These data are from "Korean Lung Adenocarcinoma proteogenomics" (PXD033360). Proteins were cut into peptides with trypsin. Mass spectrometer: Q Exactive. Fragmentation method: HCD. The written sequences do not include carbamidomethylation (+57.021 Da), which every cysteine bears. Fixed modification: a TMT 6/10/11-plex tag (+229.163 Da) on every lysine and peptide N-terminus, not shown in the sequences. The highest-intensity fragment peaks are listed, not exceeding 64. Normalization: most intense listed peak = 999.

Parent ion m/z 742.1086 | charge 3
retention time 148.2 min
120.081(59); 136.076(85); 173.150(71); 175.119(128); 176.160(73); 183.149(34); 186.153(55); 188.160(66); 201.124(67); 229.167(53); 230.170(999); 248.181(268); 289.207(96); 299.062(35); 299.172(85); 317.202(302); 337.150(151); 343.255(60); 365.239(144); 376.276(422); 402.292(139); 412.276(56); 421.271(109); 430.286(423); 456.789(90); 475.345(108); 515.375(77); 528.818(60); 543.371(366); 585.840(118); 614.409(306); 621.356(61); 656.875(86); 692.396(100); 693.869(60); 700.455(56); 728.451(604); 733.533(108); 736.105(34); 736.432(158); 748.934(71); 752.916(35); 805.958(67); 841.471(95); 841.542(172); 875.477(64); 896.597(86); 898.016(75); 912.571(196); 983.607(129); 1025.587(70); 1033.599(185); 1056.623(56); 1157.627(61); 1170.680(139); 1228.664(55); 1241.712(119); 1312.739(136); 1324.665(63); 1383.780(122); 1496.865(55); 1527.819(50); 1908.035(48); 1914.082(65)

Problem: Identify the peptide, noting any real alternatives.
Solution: SLIANLAAANCYKK [0.99]

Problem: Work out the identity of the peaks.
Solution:
136.08,imm Y
230.17,cleaved tag
289.21,a1
299.17,internal IAN
317.20,b1
376.28,y1
402.29,a2
412.28,b2-H2O
430.29,b2
515.38,a3
528.82,y4++
543.37,b3
585.84,y5++
614.41,b4
621.36,y6++
656.88,y7++
692.40,y8++
700.46,a5
728.45,b5
733.53,y2
736.11,parent-H2O+++
736.43,parent-NH3+++
748.93,y9++
805.96,y10++
841.47,y11++
841.54,b6
896.60,y3
898.02,y12++
912.57,b7
983.61,b8
1056.62,y4
1170.68,y5
1241.71,y6
1312.74,y7
1383.78,y8
1496.87,y9

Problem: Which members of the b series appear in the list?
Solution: b1, b2, b3, b4, b5, b6, b7 and b8.

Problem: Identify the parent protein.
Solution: Adenosine kinase (ADK, P55263), residues 150 to 163.